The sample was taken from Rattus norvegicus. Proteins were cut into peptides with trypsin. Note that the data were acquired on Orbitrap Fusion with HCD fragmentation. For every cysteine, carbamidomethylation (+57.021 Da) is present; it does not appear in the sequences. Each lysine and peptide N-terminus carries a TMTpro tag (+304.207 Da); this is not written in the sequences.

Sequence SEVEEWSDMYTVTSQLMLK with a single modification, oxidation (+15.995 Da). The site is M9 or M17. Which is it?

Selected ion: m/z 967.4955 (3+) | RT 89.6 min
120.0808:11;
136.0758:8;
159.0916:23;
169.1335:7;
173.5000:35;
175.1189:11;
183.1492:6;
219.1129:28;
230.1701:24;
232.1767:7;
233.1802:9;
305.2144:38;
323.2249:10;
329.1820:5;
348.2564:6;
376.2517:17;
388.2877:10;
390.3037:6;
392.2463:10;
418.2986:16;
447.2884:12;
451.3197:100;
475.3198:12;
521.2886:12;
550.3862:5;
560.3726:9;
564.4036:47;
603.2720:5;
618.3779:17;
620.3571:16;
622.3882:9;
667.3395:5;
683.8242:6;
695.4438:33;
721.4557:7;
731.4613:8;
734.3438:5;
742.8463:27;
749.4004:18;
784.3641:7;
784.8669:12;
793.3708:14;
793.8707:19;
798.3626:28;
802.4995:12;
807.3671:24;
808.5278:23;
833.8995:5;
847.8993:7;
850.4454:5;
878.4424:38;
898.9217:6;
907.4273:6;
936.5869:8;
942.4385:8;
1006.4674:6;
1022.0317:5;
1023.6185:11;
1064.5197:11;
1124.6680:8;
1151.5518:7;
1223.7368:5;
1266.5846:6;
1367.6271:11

Site assignment: M9 (SEVEEWSDM[Oxidation]YTVTSQLMLK). y3 at 695.4438, y4 at 808.5278 and y6 at 1023.6185 will fit M9 but will not fit M17.

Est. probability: 0.90
Peak labels:
- 136.0758: imm. Y
- 159.0916: imm. W
- 305.2144: whole tag
- 329.1820: int SQL
- 392.2463: b1
- 451.3197: y1
- 521.2886: b2
- 564.4036: y2
- 620.3571: b3
- 695.4438: y3
- 749.4004: b4
- 808.5278: y4
- 850.4454: a5
- 878.4424: b5
- 936.5869: y5
- 1023.6185: y6
- 1064.5197: b6
- 1124.6680: y7
- 1151.5518: b7
- 1223.7368: y8
- 1266.5846: b8